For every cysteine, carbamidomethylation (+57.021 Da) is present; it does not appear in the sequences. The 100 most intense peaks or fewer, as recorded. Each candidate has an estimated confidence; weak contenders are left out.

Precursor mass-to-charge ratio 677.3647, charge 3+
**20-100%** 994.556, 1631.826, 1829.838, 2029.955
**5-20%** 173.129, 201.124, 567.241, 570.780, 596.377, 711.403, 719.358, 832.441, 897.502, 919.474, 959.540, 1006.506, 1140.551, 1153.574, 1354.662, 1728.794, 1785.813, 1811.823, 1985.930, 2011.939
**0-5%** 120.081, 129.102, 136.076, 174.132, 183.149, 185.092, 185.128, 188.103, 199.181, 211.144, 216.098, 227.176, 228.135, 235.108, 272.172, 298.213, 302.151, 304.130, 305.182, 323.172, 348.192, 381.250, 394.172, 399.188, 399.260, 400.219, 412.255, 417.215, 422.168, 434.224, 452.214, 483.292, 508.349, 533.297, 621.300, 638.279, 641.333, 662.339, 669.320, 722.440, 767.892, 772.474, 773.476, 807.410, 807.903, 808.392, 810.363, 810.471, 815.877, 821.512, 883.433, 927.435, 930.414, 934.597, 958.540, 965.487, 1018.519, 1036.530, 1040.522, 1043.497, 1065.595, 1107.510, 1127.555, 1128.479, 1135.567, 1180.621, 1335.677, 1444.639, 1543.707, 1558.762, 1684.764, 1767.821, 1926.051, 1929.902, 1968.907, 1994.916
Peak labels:
185.128: y1+
412.255: y3+
483.292: y4+
596.377: y5+
711.403: y6+
810.471: y7+
897.502: y8+
994.556: y9+
1065.595: y10+
533.297: y10++
1180.621: y11+
719.358: y13++
767.892: y14++
1631.826: y15+
227.176: b2+
298.213: b3+
399.260: b4+
965.487: b9+
1036.530: b10+
807.410: y15-H2O++
381.250: b4-H2O+
1018.519: b10-H2O+
199.181: a2+
323.172: internal PPQ
399.188: internal PSVD
452.214: internal PPQE
567.241: internal PPQED
638.279: internal PPQEDA
Peptide call: ILATPPQEDAPSVDIANIR(+10)
ID confidence: 99%
Competing matches: none in contention
Theoretical neutral mass: 2029.0719 Da
Precursor error: +0.2 ppm
Share of listed intensity explained: 28%
Protein match: Transketolase (TKT, P29401)
Position in protein: 284-302
Measured neutral mass: 2029.072 Da
Order not shown by the fragments: Q7-E8, N17-I18

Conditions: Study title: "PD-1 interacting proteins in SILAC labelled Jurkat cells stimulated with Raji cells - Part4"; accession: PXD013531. The biological source of the sample is Homo sapiens. Experimental condition: strain: Jurkat T cells with heavy-labelled Raji B cells; material: PD-1-OST affinity-purified complexes from cell lysate; extract: Strep-Tactin affinity purification. Digest: trypsin. Acquired on Orbitrap Fusion Lumos. The peak lists were processed by MaxQuant, which moves fragments of known charge to their 1+ m/z.